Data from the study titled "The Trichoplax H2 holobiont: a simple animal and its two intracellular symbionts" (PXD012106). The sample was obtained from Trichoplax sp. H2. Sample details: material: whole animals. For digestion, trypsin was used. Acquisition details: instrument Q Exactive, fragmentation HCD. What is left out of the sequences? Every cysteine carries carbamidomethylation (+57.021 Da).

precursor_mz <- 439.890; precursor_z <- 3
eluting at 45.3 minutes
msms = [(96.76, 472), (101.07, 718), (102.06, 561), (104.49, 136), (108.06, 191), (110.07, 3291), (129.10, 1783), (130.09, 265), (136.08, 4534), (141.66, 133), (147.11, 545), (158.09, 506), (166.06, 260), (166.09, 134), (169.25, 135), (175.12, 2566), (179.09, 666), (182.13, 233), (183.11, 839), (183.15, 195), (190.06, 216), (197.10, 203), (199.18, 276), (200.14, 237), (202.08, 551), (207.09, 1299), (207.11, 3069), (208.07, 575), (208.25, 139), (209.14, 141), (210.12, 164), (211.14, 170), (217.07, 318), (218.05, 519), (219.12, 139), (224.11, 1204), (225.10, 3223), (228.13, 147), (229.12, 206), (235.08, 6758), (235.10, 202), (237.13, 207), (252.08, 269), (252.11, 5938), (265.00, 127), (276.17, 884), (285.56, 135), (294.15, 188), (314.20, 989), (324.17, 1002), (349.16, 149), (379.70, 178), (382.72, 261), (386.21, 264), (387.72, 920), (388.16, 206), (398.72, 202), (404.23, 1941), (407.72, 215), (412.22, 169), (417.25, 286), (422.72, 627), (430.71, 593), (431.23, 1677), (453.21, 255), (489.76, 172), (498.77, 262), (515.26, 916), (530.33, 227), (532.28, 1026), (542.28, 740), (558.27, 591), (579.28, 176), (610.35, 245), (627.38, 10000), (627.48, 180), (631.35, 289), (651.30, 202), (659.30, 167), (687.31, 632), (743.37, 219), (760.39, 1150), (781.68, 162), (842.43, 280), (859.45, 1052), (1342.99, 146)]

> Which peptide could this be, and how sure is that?
AYSHVEVQQTR
Est. probability: 99%

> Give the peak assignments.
{"175.12": "y1", "276.17": "y2", "404.23": "y3", "532.28": "y4", "631.35": "y5", "760.39": "y6", "859.45": "y7", "498.77": "y8++", "542.28": "y9++", "235.10": "b2", "558.27": "b5", "687.31": "b6", "158.09": "y1-NH3", "386.21": "y3-H2O", "515.26": "y4-NH3", "743.37": "y6-NH3", "842.43": "y7-NH3", "489.76": "y8-H2O++", "207.11": "a2", "294.15": "a3", "324.17": "internal-SHV", "388.16": "internal-YSH", "453.21": "internal-SHVE", "101.07": "immonium Q", "102.06": "immonium E", "110.07": "immonium H", "136.08": "immonium Y"}
Probable co-eluting peptide: NHPILER, 2+, precursor 439.75. Ions: b2 252.11, b3 349.16, y3 417.25, y4 530.33, y5 627.38